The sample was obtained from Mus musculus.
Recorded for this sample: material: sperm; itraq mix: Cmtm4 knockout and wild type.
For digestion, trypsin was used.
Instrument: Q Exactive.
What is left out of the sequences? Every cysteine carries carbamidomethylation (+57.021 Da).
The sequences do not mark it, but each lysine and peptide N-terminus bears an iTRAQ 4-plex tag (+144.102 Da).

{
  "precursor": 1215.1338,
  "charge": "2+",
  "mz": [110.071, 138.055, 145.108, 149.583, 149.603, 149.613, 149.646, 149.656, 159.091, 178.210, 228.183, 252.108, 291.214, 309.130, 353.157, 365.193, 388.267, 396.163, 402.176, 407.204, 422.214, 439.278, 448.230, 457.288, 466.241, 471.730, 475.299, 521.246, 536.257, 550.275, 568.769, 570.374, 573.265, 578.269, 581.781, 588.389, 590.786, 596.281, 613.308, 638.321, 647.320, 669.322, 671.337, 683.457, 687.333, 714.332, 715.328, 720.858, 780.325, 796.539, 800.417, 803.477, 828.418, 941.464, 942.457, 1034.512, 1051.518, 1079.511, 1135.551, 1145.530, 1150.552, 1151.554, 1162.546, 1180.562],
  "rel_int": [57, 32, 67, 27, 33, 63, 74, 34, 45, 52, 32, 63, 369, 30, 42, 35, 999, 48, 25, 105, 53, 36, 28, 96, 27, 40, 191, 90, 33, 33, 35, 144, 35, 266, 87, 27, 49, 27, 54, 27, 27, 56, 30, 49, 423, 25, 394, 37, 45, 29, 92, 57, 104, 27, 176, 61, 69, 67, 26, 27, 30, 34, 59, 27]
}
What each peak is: {"291.214": "y1 +K", "388.267": "y2 +P", "475.299": "y3 +S", "588.389": "y4 +L", "803.477": "y6 +TN", "407.204": "b2 +FN[+0.9840]", "521.246": "b4 +GG", "578.269": "b5 +G", "715.328": "b6 +H", "828.418": "b7 +I", "942.457": "b8 +N", "1079.511": "b9 +H", "1180.562": "b10 +T", "590.786": "b10^2", "647.320": "b11^2 +I", "720.858": "b12^2 +F", "457.288": "y3-H2O", "570.374": "y4-H2O", "1162.546": "b10-H2O", "581.781": "b10-H2O^2", "638.321": "b11-H2O^2", "550.275": "a5", "687.333": "a6", "800.417": "a7", "1051.518": "a9", "252.108": "internal-NH", "309.130": "internal-GGGH", "353.157": "internal-NHT", "365.193": "internal-HIN", "402.176": "internal-WTN", "422.214": "internal-GHIN", "466.241": "internal-INHT", "110.071": "imm(H)", "159.091": "imm(W)", "145.108": "intact tag"}
Plausible peptides:
1) FN[+0.9840]GGGHINHTIFWTNLSPK	strong
Mods: deamidation on N2
Elemental formula: C107[13C]6H165N29[15N]2O29
Mass error: -0.0 ppm
Share of listed intensity explained: 80%
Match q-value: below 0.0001
Source protein: Superoxide dismutase [Mn], mitochondrial (Sod2, P09671)